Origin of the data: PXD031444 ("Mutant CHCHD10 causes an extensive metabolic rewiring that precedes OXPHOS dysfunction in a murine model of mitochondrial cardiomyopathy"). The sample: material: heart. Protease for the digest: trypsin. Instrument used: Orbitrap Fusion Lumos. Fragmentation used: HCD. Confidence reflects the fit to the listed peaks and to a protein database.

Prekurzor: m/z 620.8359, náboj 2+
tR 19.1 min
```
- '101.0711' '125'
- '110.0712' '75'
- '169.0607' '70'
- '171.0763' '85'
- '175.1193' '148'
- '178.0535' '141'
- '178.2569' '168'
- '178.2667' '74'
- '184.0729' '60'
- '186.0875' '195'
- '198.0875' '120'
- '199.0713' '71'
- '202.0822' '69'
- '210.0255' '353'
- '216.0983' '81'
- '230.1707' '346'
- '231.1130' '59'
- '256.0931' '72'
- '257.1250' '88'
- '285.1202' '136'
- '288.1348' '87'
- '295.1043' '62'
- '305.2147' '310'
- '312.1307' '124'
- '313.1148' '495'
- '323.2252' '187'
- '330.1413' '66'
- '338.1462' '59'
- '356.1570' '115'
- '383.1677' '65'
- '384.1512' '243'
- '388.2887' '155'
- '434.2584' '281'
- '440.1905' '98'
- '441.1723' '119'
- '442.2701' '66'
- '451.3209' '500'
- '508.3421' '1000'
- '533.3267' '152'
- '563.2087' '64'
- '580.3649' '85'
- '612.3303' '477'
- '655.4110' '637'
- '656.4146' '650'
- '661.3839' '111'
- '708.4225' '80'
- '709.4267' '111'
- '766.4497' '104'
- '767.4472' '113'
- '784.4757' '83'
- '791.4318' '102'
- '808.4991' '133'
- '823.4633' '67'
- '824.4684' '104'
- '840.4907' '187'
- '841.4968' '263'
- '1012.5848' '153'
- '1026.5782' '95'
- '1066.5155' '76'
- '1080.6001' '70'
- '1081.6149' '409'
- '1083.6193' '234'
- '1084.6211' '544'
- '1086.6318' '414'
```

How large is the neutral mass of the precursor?
In daltons, 1239.657, from (m/z − 1.00728) × 2.

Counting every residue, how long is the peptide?
The peptide is 10 residues long.

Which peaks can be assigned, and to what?
* 101.0711 = a1
* 184.0729 = SGG-H2O internal
* 186.0875 = GGA internal
* 198.0875 = b2-H2O
* 199.0713 = b2-NH3
* 202.0822 = SGG internal
* 216.0983 = b2
* 256.0931 = b3-NH3
* 257.1250 = AGQ internal
* 305.2147 = cleaved tag
* 312.1307 = b4-H2O
* 313.1148 = b4-NH3
* 330.1413 = b4
* 383.1677 = b5-H2O
* 384.1512 = b5-NH3
* 440.1905 = b6-H2O
* 441.1723 = b6-NH3
* 451.3209 = y1
* 508.3421 = y2
* 655.4110 = y3
* 766.4497 = y4-NH3
* 823.4633 = y5-NH3
* 840.4907 = y5

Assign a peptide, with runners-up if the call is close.
QSGGAGQFGK[TMTpro] [99%]

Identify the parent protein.
Elongation factor G, mitochondrial (Gfm1, Q8K0D5), residues 542 to 551.